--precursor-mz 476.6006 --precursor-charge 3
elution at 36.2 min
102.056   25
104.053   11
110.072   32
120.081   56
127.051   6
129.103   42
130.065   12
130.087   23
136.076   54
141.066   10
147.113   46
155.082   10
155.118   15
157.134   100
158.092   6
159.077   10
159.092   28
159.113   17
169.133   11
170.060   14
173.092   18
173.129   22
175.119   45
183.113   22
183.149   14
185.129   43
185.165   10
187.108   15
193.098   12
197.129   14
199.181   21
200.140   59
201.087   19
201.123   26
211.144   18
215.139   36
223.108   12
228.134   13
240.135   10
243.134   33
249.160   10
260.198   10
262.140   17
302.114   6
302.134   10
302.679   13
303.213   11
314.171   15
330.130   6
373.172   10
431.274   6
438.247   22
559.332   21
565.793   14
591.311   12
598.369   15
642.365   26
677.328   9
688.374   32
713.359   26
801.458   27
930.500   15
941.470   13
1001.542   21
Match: ALIEAELEQQKR - high
Share of listed intensity explained: 29%
Cleavages seen: 10 of 11
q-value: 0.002
Measured neutral mass: 1426.780 Da
Residues whose order the peaks leave open: A1-L2
Peaks accounted for: [(157.134, "a2"), (175.119, "y1"), (185.129, "b2"), (688.374, "y5"), (801.458, "y6"), (102.056, "Imm-E"), (559.332, "y4"), (1001.542, "y8"), (314.171, "int. IEA"), (930.500, "y7"), (565.793, "y9++"), (303.213, "y2"), (330.130, "int. EAE"), (431.274, "y3"), (158.092, "y1-NH3")]

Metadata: Sample conditions: organism: mouse gut metagenome; material: faeces. Proteins were cut into peptides with trypsin. Acquisition details: instrument Q Exactive HF, fragmentation HCD.